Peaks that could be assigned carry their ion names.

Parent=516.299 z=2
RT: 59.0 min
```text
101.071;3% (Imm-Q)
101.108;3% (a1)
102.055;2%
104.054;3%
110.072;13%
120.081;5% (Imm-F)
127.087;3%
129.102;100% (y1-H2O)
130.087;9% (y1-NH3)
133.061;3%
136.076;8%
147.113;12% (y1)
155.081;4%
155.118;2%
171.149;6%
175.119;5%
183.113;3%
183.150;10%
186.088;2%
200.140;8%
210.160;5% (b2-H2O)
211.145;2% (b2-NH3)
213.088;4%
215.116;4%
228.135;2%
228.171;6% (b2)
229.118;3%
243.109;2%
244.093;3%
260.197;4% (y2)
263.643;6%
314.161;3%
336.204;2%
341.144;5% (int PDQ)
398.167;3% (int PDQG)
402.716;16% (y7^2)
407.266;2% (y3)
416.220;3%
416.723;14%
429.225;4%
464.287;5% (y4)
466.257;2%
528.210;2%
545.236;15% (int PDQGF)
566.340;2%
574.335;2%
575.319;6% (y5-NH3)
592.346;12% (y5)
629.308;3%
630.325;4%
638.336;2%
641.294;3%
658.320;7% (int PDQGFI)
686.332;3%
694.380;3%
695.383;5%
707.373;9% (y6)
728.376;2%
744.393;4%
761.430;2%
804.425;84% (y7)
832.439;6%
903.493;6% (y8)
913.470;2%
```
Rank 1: KVPDQGFIK, 99%
Modifications: none
Share of listed intensity explained: 65%
Bond coverage: 8 of 8
Protein: Small proline-rich protein 3 (SPRR3, Q9UBC9)
Observed mass: 1030.583 Da
Residues the ladder does not order: none

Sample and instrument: The sample analysed here came from Homo sapiens. Sample details: material: stimulated saliva; extract: LysC and trypsin digest; method: nano-LC C18 reversed phase, Q Exactive HF, top12 DDA HCD. Peptides were fragmented with HCD.